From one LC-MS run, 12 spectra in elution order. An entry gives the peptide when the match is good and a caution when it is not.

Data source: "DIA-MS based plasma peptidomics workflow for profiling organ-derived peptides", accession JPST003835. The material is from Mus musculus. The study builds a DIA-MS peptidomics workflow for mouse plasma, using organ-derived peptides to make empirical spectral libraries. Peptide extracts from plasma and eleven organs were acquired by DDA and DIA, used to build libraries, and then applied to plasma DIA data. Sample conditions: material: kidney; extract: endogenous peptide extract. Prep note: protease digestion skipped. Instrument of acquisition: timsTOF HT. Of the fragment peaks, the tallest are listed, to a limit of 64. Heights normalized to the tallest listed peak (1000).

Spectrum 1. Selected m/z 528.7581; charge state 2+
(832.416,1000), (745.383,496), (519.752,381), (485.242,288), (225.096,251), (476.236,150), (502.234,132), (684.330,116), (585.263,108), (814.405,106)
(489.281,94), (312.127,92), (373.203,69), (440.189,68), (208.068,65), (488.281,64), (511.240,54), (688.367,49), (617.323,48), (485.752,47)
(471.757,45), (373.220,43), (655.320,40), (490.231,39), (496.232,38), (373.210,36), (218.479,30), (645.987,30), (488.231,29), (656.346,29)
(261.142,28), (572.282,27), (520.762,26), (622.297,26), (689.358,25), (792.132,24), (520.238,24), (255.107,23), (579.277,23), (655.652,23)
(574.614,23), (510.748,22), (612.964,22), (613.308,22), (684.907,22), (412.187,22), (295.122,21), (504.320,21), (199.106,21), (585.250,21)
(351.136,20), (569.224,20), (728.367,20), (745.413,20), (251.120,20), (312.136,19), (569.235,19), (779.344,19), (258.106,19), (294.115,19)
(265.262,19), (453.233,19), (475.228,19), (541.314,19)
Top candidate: SHSGAEARLE (99%)
PTMs: none; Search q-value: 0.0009; Protein: Long-chain specific acyl-CoA dehydrogenase, mitochondrial (Acadl, P51174); Position in protein: 28-37; Protein's organism: Mus musculus; Order not shown by the fragments: A7-R8, L9-E10
Ion assignments: 832.416 y8, 745.383 y7, 519.752 precursor-18(2+), 485.242 y9(2+), 225.096 b2, 476.236 y9-18(2+), 814.405 y8-18, 312.127 b3, 373.203 y7(2+), 440.189 b5, 488.281 y4, 688.367 y6, 617.323 y5, 261.142 y2, 520.238 precursor-17(2+), 351.136 b4-18, 728.367 y7-17, 569.235 b6, 779.344 b8-17, 258.106 int(GAE), 294.115 b3-18

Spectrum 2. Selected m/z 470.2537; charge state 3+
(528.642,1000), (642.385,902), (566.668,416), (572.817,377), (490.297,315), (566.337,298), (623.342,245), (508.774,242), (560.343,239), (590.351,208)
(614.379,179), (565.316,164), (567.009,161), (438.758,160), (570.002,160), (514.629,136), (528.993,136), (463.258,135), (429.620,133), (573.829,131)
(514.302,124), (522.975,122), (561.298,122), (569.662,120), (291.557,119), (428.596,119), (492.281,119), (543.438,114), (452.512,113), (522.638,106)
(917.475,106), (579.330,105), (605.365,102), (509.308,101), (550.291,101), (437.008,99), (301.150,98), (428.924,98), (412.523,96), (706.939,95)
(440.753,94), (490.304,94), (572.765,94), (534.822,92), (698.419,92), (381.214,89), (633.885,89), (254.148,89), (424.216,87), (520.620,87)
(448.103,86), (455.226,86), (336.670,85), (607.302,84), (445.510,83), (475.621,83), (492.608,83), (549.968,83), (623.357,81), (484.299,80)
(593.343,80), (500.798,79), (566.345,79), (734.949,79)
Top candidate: YTKVLNEEERK (90%)
PTMs: none; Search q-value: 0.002; Protein: Catalase (Cat, P24270); Position in protein: 447-457; Protein's organism: Mus musculus; Order not shown by the fragments: N6-E7, E8-K11
Ion assignments: 572.817 y9(2+), 623.342 y10(2+), 508.774 y8(2+), 561.298 y4, 492.281 b4, 917.475 y7, 605.365 b5, 336.670 y5-18(2+)

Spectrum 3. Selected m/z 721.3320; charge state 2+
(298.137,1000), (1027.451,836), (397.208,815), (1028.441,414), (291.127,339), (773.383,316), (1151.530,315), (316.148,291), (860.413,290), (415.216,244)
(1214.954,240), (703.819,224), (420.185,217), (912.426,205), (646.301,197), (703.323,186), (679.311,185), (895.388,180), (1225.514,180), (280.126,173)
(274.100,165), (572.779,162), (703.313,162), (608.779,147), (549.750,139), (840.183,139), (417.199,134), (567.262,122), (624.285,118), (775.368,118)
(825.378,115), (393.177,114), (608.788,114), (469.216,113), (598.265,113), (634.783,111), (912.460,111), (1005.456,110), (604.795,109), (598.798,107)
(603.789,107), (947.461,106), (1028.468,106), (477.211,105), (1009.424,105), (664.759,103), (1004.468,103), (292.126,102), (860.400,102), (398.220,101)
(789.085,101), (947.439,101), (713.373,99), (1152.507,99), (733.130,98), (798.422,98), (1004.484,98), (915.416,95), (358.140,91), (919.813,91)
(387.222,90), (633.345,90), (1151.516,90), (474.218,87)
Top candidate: [Acetyl]-ATTVDSRSSGFTGN (99%)
PTMs: acetylation on the N-terminus; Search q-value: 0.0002; Protein: V-type proton ATPase subunit B, kidney isoform (Atp6v1b1, Q91YH6); Position in protein: 2-15; Protein's organism: Mus musculus; Order not shown by the fragments: A1-T3, T12-N14
Ion assignments: 298.137 b3-18, 1027.451 y10, 397.208 b4-18, 291.127 y3, 773.383 b7, 1151.530 b11, 316.148 b3, 860.413 b8, 415.216 b4, 420.185 y4-18, 912.426 y9, 646.301 b13-18(2+), 895.388 y9-17, 274.100 y3-17, 417.199 int(TTVD), 567.262 b11-18(2+), 825.378 y8, 393.177 int(SGFT), 477.211 y5-18, 1009.424 y10-18, 1004.468 b10, 292.126 int(SGF), 947.439 b9, 387.222 a4, 474.218 b9(2+)

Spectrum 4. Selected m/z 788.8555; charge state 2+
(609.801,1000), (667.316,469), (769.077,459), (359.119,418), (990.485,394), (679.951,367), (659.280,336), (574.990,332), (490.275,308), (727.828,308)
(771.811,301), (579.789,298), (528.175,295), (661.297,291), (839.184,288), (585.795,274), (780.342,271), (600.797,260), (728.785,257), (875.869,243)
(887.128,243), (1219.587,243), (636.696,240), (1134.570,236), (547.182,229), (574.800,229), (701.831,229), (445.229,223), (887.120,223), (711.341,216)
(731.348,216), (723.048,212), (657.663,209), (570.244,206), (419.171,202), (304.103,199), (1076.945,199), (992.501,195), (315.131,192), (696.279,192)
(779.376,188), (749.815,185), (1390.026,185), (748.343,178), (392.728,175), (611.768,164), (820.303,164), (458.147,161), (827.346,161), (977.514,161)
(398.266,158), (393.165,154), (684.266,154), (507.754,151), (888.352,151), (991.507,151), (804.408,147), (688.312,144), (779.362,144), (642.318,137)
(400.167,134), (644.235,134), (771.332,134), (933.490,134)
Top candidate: DQDPMGSSSFQHLK (90%)
PTMs: none; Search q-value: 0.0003; Protein: Putative protein-lysine deacylase ABHD14B (Abhd14b, Q8VCR7); Position in protein: 160-173; Protein's organism: Mus musculus; Order not shown by the fragments: P4-M5, S7-K14
Ion assignments: 609.801 y11(2+), 667.316 y12(2+), 359.119 b3, 990.485 y9, 780.342 precursor-17(2+), 600.797 y11-18(2+), 731.348 y13(2+), 644.235 b6, 933.490 y8

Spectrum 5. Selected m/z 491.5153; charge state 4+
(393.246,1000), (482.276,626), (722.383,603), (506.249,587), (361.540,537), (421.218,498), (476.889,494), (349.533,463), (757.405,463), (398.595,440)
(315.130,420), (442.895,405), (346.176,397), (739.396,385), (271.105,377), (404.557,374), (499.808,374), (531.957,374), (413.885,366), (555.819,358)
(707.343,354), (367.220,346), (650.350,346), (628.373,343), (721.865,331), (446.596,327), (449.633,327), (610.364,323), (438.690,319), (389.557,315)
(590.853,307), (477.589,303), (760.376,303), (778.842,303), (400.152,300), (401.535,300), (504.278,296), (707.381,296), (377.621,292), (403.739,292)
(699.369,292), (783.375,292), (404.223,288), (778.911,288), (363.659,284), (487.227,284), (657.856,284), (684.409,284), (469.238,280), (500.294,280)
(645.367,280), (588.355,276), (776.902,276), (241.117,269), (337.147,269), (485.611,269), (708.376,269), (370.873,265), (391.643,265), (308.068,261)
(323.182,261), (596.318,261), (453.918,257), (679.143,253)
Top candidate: KEIEKKLEEEGEQFVK (90%)
PTMs: none; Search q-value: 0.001; Protein: Sterol carrier protein 2 (Scp2, P32020); Position in protein: 438-453; Protein's organism: Mus musculus; Order not shown by the fragments: K1-K5, K6-E8, F14-K16
Ion assignments: 393.246 y3, 499.808 b8(2+), 650.350 y5, 628.373 b5, 721.865 b12(2+), 610.364 b5-18, 504.278 y4-17, 707.381 y6, 776.902 b13-18(2+), 241.117 b2-17

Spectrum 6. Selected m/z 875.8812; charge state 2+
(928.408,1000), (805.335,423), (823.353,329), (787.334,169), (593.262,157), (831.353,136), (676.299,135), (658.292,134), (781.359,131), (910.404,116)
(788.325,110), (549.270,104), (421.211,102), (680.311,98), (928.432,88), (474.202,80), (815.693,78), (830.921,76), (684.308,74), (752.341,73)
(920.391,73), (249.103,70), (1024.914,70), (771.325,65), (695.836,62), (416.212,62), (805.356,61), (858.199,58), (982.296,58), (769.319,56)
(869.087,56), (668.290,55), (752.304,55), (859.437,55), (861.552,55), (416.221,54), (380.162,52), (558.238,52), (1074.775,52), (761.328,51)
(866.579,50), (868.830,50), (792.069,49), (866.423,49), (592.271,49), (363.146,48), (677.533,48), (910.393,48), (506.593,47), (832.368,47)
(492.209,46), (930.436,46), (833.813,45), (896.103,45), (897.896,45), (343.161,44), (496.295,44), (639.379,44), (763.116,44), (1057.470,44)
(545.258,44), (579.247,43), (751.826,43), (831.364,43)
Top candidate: ATSTMTTEPPPEQMTE (90%)
PTMs: none; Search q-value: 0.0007; Protein: Tumor protein D52 (Tpd52, Q62393); Position in protein: 207-222; Protein's organism: Mus musculus; Order not shown by the fragments: A1-M5, P10-E16
Ion assignments: 928.408 y8, 805.335 b8-18, 823.353 b8, 593.262 b6, 831.353 y7, 676.299 b7-18, 549.270 int(PPPEQ), 421.211 int(EPPP), 680.311 int(PPPEQM), 474.202 b5-18, 920.391 b9, 910.393 y8-18, 492.209 b5, 343.161 b4-18, 1057.470 y9

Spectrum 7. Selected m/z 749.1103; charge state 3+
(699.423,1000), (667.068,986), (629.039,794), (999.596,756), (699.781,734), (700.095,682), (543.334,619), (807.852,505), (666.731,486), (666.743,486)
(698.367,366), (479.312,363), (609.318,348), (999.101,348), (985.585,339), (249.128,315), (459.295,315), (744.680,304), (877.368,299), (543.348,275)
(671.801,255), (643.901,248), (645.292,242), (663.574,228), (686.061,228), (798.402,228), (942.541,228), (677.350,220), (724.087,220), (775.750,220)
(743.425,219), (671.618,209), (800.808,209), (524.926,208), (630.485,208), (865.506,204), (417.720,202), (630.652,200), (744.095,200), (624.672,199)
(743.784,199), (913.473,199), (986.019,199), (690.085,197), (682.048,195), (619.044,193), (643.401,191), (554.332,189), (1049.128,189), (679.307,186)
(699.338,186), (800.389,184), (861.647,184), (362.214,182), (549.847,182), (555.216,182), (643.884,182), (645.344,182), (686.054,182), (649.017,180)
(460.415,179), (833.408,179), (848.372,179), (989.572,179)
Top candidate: AAKKTKKSLESINSRLQLVM (90%)
PTMs: none; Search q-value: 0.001; Protein: Large ribosomal subunit protein eL30 (Rpl30, P62889); Position in protein: 3-22; Protein's organism: Mus musculus; Order not shown by the fragments: A1-L9, S11-I12, N13-Q17, V19-M20
Ion assignments: 999.596 b18(2+)+i, 543.334 b10(2+), 999.101 b18(2+), 249.128 y2, 643.901 b12(2+)+i, 942.541 b17(2+), 743.425 precursor-17(3+), 643.401 b12(2+), 362.214 y3, 645.344 y11(2+)

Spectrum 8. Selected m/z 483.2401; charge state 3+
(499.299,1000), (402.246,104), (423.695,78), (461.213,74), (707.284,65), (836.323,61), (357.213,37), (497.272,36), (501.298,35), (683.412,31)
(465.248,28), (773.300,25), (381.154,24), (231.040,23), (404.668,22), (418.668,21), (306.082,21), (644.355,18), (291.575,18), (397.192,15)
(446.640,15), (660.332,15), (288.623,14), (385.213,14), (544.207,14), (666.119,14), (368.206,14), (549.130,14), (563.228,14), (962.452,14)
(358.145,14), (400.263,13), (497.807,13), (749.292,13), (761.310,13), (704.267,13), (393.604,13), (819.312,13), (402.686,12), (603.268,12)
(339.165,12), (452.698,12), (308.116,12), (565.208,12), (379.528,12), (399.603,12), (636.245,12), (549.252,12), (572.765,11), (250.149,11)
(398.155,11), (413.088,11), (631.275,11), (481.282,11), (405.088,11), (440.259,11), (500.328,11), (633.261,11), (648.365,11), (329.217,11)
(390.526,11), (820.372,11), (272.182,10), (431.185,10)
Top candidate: unassigned

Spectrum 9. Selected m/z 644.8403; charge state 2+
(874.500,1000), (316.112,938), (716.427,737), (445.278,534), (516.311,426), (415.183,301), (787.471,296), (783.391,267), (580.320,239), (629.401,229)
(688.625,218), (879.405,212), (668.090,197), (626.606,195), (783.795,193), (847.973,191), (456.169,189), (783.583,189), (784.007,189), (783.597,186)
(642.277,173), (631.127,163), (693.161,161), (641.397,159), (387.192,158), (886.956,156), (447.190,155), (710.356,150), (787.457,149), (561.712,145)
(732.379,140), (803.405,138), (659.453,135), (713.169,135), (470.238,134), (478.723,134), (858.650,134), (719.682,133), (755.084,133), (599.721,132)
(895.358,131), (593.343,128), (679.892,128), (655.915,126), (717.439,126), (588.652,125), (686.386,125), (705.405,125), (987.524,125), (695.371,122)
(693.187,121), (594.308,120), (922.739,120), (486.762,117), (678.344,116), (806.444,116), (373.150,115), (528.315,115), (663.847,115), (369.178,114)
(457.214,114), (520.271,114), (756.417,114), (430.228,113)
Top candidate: ADEVSASLAKQGL (99%)
PTMs: none; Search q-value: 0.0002; Protein: Microtubule-associated protein tau (Mapt, P10637); Position in protein: 721-733; Protein's organism: Mus musculus; Order not shown by the fragments: A1-E3, Q11-L13
Ion assignments: 874.500 y9, 316.112 b3, 716.427 y7, 445.278 y4, 516.311 y5, 415.183 b4, 787.471 y8, 629.401 y6, 642.277 b7-18, 486.762 b10(2+)

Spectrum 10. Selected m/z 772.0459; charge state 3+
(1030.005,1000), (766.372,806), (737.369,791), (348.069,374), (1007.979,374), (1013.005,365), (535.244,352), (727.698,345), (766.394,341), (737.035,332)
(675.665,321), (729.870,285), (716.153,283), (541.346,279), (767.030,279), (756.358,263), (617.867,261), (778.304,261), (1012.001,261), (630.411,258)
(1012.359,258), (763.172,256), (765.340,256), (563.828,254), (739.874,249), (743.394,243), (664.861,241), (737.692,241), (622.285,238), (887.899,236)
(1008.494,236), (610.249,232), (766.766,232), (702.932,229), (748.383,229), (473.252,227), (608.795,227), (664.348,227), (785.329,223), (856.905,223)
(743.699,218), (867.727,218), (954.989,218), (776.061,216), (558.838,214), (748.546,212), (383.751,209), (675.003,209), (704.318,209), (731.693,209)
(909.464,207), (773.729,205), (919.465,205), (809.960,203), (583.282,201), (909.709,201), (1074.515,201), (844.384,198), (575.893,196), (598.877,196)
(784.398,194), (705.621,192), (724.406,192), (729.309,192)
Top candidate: NGKKIPKVEMSDMSFSKDWS (90%)
PTMs: none; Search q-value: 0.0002; Protein: Beta-2-microglobulin (B2m, P01887); Position in protein: 62-81; Protein's organism: Mus musculus; Order not shown by the fragments: N1-K3, K4-I5, P6-K7, V8-D12, S14-F15, K17-D18, W19-S20
Ion assignments: 766.372 precursor-17(3+), 1007.979 y17(2+), 535.244 y4, 729.870 b13(2+), 541.346 b5, 1012.001 b18(2+), 622.285 y5, 664.348 b12(2+), 383.751 b7(2+)

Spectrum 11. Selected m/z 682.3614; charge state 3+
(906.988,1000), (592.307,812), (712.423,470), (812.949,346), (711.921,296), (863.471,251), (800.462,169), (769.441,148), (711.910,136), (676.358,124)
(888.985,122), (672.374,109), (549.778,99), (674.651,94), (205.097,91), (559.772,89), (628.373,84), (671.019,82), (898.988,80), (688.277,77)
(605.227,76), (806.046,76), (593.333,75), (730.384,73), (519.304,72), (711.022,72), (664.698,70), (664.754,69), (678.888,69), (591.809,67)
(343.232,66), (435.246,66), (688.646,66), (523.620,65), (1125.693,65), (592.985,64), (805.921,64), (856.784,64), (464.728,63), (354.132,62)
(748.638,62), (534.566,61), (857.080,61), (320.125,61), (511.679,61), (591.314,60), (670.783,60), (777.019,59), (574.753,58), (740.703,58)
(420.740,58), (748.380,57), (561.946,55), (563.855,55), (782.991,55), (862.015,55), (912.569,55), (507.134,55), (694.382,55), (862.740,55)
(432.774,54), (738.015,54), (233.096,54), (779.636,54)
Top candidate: TMSTSDPAEVLIKNSQPVK (99%)
PTMs: none; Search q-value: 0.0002; Protein: Protein LYRIC (Mtdh, Q80WJ7); Position in protein: 489-507; Protein's organism: Mus musculus; Order not shown by the fragments: T1-M2, P7-E9, V10-I12, N14-Q16, P17-K19
Ion assignments: 906.988 y17(2+), 712.423 y13(2+)+i, 812.949 y15(2+), 711.921 y13(2+), 863.471 y16(2+), 800.462 y7, 769.441 y14(2+), 676.358 precursor-18(3+), 672.374 y6, 205.097 a2, 605.227 b6-18, 343.232 y3, 1125.693 y10, 320.125 b3, 233.096 b2

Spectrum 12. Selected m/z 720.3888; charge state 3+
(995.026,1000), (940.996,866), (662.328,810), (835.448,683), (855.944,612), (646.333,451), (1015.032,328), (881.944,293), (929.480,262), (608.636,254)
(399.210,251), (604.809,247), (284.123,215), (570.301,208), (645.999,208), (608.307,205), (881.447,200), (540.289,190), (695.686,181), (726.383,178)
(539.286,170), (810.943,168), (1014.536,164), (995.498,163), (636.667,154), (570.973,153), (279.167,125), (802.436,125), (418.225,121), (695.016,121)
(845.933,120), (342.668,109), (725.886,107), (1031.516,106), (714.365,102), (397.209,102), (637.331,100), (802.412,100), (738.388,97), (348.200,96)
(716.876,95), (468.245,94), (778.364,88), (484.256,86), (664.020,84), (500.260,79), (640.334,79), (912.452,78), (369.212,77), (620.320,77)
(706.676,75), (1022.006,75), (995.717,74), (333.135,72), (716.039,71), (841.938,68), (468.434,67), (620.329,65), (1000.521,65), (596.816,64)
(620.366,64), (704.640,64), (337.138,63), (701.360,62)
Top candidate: AVPDSERVIPPRTTTPYFL (90%)
PTMs: none; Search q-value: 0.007; Protein: Serine/threonine-protein phosphatase 6 catalytic subunit (Ppp6c, Q9CQR6); Position in protein: 287-305; Protein's organism: Mus musculus; Order not shown by the fragments: A1-V2, P3-I9, P10-T14, P16-Y17
Ion assignments: 995.026 y17(2+), 940.996 b17(2+), 1015.032 b18(2+)+i, 539.286 y4, 810.943 b15(2+), 1014.536 b18(2+), 279.167 y2, 802.436 b15-17(2+), 484.256 b9(2+), 640.334 y5, 596.816 y10(2+)
Another precursor seems to contribute: PADLASEGPKLEDPPAPHLFG [z=3] - 284.123 b3, 397.209 b4, 468.245 b5, 570.301 y5, 738.388 y7, 835.448 y8